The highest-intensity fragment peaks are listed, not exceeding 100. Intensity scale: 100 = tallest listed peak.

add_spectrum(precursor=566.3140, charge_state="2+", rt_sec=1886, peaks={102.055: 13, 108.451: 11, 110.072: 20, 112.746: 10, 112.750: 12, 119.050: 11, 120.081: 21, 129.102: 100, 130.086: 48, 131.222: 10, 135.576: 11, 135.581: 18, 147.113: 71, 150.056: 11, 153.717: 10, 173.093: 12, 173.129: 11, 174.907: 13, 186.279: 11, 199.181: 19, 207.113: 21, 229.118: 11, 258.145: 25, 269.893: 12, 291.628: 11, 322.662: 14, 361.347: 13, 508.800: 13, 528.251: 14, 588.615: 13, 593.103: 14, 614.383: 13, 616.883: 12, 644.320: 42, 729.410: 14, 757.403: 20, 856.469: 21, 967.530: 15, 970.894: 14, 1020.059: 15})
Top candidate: DIRVC(cam)LVEK (prob. 99%)
PTMs: carbamidomethylation on C5; Calculated monoisotopic mass: 1130.6118 Da; Cleavages seen: 6 of 8; Protein match: Electron transfer flavoprotein-ubiquinone oxidoreductase, mitochondrial (Etfdh, Q921G7); Position in protein: 96-104; Organism: Mus musculus; Observed mass: 1130.613 Da; Order not fixed by the main ion series: R3-C5
Peak assignments: y1-H2O 129.102, y1 147.113, y1-NH3 130.086, b5 644.320, y2-H2O 258.145, b7 856.469, b6 757.403, b5++ 322.662, a6 729.410, y8++ 508.800, imm. E 102.055, b2 229.118

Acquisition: The sample under study is from Mus musculus. Recorded for this sample: fraction: SAX fraction pH 3. The proteins had been digested by trypsin. These are HCD spectra.